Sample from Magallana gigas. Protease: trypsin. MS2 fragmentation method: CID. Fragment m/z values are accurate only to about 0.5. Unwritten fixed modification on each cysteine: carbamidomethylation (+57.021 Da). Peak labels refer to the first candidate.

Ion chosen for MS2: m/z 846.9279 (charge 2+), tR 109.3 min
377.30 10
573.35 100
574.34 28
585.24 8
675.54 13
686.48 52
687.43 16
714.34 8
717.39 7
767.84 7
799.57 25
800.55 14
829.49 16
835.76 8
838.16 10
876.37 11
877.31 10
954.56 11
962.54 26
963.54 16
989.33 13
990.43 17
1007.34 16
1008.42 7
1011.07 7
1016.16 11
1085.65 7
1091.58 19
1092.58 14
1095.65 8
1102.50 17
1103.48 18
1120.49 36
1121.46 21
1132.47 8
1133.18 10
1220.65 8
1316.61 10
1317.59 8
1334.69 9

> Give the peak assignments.
377.30,y3
573.35,y5
574.34,y5 M+1
585.24,b6-NH3
686.48,y6
687.43,y6 M+1
714.34,b7-NH3
767.84,y13^2
799.57,y7
800.55,y7 M+1
838.16,precursor-H2O^2
876.37,b8-H2O
962.54,y8
963.54,y8 M+1
989.33,b9-H2O
990.43,b9-NH3
1007.34,b9
1008.42,b9 M+1
1091.58,y9
1092.58,y9 M+1
1102.50,b10-H2O
1103.48,b10-NH3
1120.49,b10
1121.46,b10 M+1
1220.65,y10
1316.61,b12
1334.69,y11

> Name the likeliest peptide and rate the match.
SAAENEEYLLPVVMK
Confidence in the match: 0.99
Alternative assignments: n/a

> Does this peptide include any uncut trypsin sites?
No site was missed.